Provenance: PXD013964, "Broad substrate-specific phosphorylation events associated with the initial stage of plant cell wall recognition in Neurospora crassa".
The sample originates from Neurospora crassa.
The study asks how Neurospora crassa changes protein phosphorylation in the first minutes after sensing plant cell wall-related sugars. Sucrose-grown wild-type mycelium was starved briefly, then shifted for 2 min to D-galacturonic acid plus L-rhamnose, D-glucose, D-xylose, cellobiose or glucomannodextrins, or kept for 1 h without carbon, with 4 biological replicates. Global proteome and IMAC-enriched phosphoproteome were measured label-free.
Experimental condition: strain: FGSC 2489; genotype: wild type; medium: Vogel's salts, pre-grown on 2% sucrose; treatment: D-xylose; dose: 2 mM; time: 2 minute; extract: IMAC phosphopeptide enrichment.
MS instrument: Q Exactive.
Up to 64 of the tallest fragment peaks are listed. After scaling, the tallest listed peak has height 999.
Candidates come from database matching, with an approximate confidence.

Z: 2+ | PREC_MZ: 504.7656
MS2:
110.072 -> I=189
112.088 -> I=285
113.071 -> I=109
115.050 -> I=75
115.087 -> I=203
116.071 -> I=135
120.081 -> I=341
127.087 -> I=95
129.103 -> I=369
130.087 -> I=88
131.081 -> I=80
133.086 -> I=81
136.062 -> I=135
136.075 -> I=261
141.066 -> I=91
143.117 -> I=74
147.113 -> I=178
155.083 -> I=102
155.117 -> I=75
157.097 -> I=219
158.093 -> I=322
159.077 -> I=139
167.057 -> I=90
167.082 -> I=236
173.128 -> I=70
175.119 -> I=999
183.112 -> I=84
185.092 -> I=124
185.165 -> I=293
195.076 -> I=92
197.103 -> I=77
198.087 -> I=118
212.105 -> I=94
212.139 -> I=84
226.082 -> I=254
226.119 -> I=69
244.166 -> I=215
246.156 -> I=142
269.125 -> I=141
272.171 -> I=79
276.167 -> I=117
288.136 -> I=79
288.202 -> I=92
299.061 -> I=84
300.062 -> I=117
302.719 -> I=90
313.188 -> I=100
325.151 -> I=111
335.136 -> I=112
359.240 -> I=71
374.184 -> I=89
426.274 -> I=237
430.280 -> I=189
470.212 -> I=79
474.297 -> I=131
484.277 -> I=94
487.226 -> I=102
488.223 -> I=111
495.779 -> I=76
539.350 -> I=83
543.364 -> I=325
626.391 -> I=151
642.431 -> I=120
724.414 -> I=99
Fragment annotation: y1 175.119; y2 246.156; y3 359.240; y4 430.280; y5 543.364; y6 642.431; y1-NH3 158.093; b2-H3PO4 141.066; b3-H3PO4 269.125; imm. R-NH3 112.088
Proposed peptide: AS(ph)QVLALAR
Match confidence: 0.99
PTMs: phosphorylation on S2
Formula: C40H74N13O15P
Calculated mass: 1007.5165 Da
Measured neutral mass: 1007.517 Da
Residues the ladder does not order: A1-Q3